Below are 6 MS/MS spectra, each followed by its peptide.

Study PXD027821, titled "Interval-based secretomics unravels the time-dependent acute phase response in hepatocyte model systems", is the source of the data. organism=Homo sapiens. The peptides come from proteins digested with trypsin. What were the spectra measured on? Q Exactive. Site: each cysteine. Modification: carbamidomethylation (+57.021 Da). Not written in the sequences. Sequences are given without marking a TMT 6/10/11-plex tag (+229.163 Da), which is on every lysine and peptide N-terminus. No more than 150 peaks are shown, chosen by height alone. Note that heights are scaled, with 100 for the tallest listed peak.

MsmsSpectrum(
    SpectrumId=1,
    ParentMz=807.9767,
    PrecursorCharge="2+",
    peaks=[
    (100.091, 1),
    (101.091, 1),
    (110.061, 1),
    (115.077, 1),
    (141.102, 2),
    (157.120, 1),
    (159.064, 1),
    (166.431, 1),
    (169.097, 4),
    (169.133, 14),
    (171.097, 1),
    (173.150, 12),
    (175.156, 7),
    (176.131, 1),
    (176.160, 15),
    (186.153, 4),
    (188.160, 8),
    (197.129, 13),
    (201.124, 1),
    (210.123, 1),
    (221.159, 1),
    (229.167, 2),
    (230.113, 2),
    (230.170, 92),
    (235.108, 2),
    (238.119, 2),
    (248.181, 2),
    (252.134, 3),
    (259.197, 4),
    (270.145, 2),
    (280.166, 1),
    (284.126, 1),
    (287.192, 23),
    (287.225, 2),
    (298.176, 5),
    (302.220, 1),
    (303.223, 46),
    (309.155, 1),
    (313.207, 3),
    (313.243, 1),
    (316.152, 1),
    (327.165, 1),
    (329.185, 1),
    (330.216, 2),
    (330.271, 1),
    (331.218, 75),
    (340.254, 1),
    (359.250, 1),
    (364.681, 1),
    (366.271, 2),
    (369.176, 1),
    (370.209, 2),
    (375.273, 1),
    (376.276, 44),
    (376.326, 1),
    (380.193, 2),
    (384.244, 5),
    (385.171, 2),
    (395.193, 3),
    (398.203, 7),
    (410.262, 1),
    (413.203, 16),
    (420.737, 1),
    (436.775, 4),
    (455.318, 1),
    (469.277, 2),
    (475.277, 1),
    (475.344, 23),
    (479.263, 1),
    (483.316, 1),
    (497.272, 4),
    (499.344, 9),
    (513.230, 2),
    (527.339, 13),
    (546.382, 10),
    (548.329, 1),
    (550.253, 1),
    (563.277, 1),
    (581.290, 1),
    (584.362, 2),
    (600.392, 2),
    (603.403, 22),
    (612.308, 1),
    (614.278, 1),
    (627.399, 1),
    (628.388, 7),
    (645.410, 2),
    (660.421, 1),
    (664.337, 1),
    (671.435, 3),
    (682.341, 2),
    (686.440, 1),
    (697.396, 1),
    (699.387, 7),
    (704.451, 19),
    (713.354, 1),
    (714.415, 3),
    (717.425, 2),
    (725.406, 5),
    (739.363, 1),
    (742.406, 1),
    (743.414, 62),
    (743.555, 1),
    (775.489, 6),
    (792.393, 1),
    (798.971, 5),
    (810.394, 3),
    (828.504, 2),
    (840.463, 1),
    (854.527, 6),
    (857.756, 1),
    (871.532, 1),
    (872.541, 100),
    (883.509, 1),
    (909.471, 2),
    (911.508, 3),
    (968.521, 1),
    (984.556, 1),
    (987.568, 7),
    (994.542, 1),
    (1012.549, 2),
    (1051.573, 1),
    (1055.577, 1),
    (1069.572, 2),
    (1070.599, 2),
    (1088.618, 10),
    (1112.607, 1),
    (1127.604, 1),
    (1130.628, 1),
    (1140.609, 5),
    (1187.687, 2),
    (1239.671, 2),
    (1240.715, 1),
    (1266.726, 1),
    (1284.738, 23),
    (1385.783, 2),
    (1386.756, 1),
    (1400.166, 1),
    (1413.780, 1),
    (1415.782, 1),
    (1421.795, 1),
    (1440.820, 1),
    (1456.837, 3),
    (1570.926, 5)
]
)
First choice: TPVTDPATGAVK
Certainty: 99%
Monoisotopic mass: 1613.9394 Da
Protein: Very long-chain specific acyl-CoA dehydrogenase, mitochondrial (ACADVL, P49748)
Fragment matches: [(872.541, "y7"), (230.170, "intact tag"), (331.218, "b1"), (743.414, "b5"), (303.223, "a1"), (376.276, "y1"), (1284.738, "y11"), (475.344, "y2"), (603.403, "y4"), (704.451, "y5"), (413.203, "internal-PVTD"), (169.133, "internal-PV-CO"), (527.339, "b3"), (197.129, "internal-PV"), (546.382, "y3"), (1088.618, "y9"), (499.344, "a3"), (987.568, "y8"), (628.388, "b4"), (398.203, "internal-PATGA"), (854.527, "y7-H2O"), (775.489, "y6"), (725.406, "b5-H2O"), (298.176, "internal-PVT"), (798.971, "p-H2O^2"), (1140.609, "b10"), (169.097, "internal-PA"), (497.272, "internal-PATGAV"), (436.775, "y7^2"), (911.508, "b7"), (252.134, "internal-PAT-H2O"), (270.145, "internal-PAT"), (385.171, "internal-TDPA"), (1239.671, "b11"), (600.392, "a4"), (1069.572, "b9"), (1187.687, "y10"), (1012.549, "b8"), (230.113, "internal-ATG"), (1070.599, "y9-H2O"), (141.102, "internal-PA-CO"), (327.165, "internal-PATG"), (1266.726, "y11-H2O"), (581.290, "internal-PVTDPA"), (280.166, "internal-PVT-H2O"), (883.509, "a7"), (201.124, "internal-VT"), (840.463, "b6"), (359.250, "y1-NH3"), (984.556, "a8"), (686.440, "y5-H2O"), (994.542, "b8-H2O"), (410.262, "b2-H2O"), (284.126, "internal-DPA"), (316.152, "internal-VTD")]

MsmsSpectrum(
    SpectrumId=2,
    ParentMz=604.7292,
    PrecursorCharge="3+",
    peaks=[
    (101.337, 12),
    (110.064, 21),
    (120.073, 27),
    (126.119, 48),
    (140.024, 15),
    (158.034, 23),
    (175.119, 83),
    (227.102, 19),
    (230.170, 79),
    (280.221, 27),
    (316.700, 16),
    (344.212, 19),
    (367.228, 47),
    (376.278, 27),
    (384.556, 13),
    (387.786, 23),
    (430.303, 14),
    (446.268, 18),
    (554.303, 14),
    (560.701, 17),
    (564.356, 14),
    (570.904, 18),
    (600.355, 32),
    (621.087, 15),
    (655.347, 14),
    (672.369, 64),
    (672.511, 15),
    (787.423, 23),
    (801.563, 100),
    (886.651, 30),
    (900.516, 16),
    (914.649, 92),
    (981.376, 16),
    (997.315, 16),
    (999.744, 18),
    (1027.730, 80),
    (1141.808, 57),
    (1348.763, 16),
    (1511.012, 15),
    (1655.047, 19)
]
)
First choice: KLTLLIPETAVR
Certainty: 99%
Monoisotopic mass: 1811.1650 Da
Protein: Ubiquitin carboxyl-terminal hydrolase 34 (USP34, Q70CQ2)
Fragment matches: [(801.563, "b3"), (914.649, "b4"), (175.119, "y1"), (1027.730, "b5"), (230.170, "intact tag"), (672.369, "y6"), (126.119, "tag reporter"), (886.651, "a4"), (227.102, "internal-PE"), (570.904, "b6^2"), (446.268, "y4"), (672.511, "a2"), (655.347, "y6-NH3")]

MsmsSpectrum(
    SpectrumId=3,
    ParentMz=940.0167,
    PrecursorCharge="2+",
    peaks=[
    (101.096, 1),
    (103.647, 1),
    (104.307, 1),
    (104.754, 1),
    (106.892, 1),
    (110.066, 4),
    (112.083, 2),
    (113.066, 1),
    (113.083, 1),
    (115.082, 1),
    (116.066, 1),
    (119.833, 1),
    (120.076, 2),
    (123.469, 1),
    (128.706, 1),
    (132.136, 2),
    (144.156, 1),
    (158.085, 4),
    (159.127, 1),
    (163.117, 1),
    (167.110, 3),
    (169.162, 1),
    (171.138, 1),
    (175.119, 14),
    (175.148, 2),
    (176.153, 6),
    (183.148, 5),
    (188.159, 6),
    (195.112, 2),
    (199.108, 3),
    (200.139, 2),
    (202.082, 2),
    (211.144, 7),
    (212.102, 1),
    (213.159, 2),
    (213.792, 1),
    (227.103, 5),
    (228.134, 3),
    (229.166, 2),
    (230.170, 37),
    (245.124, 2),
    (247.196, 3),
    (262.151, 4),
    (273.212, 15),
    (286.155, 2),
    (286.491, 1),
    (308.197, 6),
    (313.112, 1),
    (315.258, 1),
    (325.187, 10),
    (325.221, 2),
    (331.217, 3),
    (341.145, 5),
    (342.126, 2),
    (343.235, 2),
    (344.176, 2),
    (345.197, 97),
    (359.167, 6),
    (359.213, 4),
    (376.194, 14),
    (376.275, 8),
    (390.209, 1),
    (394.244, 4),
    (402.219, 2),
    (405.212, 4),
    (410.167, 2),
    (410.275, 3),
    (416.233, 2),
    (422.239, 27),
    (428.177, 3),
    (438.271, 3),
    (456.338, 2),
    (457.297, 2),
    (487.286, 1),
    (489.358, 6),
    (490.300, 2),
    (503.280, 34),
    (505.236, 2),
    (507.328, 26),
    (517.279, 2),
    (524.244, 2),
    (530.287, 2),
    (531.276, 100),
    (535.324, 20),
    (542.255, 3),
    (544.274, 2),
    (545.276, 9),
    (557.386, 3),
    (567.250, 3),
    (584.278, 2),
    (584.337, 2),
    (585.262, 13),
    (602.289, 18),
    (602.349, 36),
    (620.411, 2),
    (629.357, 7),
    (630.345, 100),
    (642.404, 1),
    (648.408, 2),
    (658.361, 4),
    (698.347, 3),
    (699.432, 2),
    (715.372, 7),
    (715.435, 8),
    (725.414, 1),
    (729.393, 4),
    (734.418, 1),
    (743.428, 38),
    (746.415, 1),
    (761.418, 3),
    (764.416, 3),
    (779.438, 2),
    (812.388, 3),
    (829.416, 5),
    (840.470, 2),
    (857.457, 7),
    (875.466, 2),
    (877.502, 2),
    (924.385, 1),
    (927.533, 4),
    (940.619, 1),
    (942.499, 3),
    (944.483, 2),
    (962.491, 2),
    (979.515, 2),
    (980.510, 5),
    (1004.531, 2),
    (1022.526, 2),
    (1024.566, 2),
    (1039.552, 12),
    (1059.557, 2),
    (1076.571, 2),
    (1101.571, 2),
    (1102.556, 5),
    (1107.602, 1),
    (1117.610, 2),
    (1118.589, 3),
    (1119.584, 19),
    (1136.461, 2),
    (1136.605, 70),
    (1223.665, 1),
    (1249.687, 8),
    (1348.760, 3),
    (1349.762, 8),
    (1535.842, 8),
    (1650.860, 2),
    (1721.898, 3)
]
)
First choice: DWVIPPINLPENSR
Certainty: 99%
Monoisotopic mass: 1878.0202 Da
Protein: Cadherin-2 (CDH2, P19022)
Fragment matches: [(531.276, "b2"), (630.345, "b3"), (345.197, "b1"), (1136.605, "y10"), (743.428, "b4"), (230.170, "intact tag"), (602.349, "a3"), (503.280, "a2"), (422.239, "internal-PPIN"), (535.324, "internal-PPINL"), (1119.584, "y10-NH3"), (602.289, "y5"), (175.119, "y1"), (376.194, "y3"), (585.262, "y5-NH3"), (1039.552, "y9"), (325.187, "internal-PIN"), (1249.687, "y11"), (715.435, "a4"), (211.144, "internal-IP"), (715.372, "y6"), (359.167, "y3-NH3"), (308.197, "internal-IPP"), (829.416, "y7"), (341.145, "internal-PEN"), (183.148, "internal-IP-CO"), (227.103, "internal-PE"), (262.151, "y2"), (698.347, "y6-NH3"), (199.108, "internal-PE-CO"), (428.177, "internal-PENS"), (438.271, "internal-PINL"), (1118.589, "y10-H2O"), (942.499, "y8"), (1348.760, "y12"), (812.388, "y7-NH3"), (228.134, "internal-IN"), (195.112, "internal-PP"), (202.082, "internal-NS"), (584.278, "y5-H2O"), (286.155, "internal-WV"), (1022.526, "y9-NH3"), (200.139, "internal-IN-CO"), (505.236, "y4"), (245.124, "y2-NH3"), (213.159, "internal-VI"), (725.414, "b4-H2O")]

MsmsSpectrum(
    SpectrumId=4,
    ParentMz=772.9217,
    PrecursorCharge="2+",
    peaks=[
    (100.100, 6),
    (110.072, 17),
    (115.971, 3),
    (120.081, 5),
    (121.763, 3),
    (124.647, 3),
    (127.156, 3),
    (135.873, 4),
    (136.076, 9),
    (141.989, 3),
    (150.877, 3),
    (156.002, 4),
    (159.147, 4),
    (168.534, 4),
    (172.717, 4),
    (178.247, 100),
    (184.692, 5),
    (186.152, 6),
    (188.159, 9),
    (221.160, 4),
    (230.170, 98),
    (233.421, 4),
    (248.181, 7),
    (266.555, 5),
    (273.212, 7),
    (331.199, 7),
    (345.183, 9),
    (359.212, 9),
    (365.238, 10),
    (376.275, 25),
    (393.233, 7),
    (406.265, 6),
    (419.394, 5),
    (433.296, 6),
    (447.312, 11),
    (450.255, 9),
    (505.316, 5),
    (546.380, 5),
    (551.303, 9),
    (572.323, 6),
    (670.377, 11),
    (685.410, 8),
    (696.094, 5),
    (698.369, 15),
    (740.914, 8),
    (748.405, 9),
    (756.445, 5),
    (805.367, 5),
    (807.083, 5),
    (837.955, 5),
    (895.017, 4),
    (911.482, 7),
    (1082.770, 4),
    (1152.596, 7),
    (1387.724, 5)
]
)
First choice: YGTFVNEEK
Certainty: 99%
Monoisotopic mass: 1543.8288 Da
Protein: Nibrin (NBN, O60934)
Fragment matches: [(230.170, "intact tag"), (376.275, "y1"), (698.369, "b4"), (670.377, "a4"), (365.238, "a1"), (551.303, "b3"), (748.405, "y4"), (450.255, "b2"), (136.076, "Y immonium"), (911.482, "b6"), (1152.596, "y8"), (393.233, "b1"), (120.081, "F immonium"), (505.316, "y2")]

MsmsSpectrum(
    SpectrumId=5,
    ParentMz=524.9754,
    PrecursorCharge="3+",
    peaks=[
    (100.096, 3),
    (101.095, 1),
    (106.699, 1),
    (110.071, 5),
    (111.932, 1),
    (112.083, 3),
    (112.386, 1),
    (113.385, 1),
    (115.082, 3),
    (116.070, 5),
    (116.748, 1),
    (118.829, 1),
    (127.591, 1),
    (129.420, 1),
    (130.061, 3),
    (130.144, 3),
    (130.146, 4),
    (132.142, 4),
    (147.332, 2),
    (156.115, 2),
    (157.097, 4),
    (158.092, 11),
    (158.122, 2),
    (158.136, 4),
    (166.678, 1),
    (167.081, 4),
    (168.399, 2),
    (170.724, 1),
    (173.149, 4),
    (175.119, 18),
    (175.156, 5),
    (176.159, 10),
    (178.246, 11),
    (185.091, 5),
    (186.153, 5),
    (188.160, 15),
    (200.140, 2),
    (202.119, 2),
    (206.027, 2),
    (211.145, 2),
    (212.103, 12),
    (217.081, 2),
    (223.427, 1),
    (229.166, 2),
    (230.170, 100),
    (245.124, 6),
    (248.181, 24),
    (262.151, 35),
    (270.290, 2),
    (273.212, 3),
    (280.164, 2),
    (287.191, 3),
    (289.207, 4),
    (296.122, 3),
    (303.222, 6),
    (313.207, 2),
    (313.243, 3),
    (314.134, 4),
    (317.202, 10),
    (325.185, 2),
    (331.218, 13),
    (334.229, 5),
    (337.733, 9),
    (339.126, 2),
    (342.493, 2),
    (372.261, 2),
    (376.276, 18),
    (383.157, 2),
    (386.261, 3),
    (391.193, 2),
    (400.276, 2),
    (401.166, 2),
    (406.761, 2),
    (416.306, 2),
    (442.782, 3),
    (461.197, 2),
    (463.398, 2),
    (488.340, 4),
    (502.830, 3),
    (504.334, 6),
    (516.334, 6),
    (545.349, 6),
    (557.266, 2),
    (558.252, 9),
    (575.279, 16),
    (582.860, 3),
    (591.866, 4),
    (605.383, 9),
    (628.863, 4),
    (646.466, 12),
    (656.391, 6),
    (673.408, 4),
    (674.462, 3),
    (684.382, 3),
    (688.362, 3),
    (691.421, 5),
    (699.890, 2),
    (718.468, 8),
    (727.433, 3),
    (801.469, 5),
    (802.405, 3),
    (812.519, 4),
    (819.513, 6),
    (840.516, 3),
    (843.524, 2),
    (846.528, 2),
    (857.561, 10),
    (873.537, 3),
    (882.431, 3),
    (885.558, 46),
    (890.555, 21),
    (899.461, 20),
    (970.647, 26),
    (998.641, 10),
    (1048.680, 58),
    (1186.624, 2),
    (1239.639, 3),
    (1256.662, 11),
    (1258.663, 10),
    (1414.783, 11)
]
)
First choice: SKPNLPSESR
Certainty: 99%
Monoisotopic mass: 1571.9037 Da
Protein: Serine/arginine-rich splicing factor 4 (SRSF4, Q08170)
Fragment matches: [(230.170, "intact tag"), (885.558, "b4"), (262.151, "y2"), (970.647, "a5"), (899.461, "y8"), (175.119, "y1"), (575.279, "y5"), (646.466, "a2"), (158.092, "y1-NH3"), (317.202, "b1"), (998.641, "b5"), (857.561, "a4"), (558.252, "y5-NH3"), (337.733, "b2^2"), (656.391, "b8^2"), (245.124, "y2-NH3"), (628.863, "y9^2"), (591.866, "b7^2"), (314.134, "internal-PSE"), (130.146, "tag reporter"), (289.207, "a1"), (296.122, "internal-PSE-H2O"), (802.405, "y7"), (386.261, "b3^2"), (882.431, "y8-NH3"), (688.362, "y6"), (674.462, "b2"), (130.144, "tag reporter"), (582.860, "b7-H2O^2"), (401.166, "internal-PSES"), (557.266, "y5-H2O"), (325.185, "internal-PNL"), (461.197, "y4-NH3"), (391.193, "y3")]

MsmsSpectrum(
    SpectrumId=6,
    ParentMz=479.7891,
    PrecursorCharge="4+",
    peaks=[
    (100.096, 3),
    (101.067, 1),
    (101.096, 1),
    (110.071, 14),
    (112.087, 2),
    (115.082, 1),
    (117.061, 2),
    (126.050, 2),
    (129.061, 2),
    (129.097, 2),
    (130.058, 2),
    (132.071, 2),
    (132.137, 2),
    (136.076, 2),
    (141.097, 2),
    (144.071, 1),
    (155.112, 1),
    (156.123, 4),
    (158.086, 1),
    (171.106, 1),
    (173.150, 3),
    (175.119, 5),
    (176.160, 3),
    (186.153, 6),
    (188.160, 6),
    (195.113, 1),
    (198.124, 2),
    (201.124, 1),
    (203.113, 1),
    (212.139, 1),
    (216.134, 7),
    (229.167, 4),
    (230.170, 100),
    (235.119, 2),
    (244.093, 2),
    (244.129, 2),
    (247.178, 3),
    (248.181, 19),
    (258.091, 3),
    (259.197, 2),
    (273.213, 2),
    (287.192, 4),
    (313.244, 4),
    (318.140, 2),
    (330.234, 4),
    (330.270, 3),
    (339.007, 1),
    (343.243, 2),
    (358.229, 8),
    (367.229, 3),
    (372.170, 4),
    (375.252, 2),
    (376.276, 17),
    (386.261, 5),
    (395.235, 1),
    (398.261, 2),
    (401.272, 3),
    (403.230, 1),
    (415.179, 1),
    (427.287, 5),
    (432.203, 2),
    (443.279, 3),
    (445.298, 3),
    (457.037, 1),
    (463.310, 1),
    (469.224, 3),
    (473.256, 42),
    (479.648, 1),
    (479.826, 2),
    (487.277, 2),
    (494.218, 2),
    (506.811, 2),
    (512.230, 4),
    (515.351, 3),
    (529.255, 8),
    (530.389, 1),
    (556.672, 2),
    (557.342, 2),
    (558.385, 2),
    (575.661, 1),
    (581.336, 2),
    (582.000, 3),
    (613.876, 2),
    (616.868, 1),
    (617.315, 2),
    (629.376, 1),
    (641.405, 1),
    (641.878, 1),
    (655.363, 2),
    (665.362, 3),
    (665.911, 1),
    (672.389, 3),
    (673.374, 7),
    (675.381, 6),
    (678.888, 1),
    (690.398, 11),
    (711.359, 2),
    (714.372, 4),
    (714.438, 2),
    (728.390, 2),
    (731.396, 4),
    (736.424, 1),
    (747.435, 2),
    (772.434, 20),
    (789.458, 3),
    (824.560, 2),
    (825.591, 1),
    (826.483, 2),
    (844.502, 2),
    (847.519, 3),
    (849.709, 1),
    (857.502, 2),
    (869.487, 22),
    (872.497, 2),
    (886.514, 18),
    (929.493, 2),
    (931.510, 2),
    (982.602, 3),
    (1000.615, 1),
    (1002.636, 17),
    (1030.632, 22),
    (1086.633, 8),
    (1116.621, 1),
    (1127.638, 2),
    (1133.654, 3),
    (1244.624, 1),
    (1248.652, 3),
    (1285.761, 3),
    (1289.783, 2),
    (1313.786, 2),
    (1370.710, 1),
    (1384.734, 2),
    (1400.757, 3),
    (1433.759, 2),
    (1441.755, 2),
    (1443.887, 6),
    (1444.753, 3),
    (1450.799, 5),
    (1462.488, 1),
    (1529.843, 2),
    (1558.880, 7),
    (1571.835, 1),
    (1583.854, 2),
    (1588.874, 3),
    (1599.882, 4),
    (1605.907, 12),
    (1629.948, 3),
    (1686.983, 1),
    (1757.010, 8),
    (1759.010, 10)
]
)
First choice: GADLSKPPCRK
Certainty: 99%
Monoisotopic mass: 1915.1282 Da
Protein: Arginyl-tRNA--protein transferase 1 (ATE1, O95260)
Fragment matches: [(230.170, "intact tag"), (473.256, "b3"), (1030.632, "b6"), (869.487, "y5-NH3"), (772.434, "y4-NH3"), (886.514, "y5"), (1002.636, "a6"), (376.276, "y1"), (358.229, "b2"), (673.374, "b5"), (675.381, "y3-NH3"), (1443.887, "y8"), (287.192, "b1"), (330.234, "a2"), (1629.948, "y10"), (515.351, "y2-NH3"), (789.458, "y4"), (558.385, "internal-LSK"), (655.363, "b5-H2O"), (1313.786, "y7-NH3"), (112.087, "R-NH3 immonium"), (506.811, "b6-H2O^2"), (613.876, "y6-NH3^2"), (259.197, "a1"), (395.235, "y4^2"), (665.911, "y7^2")]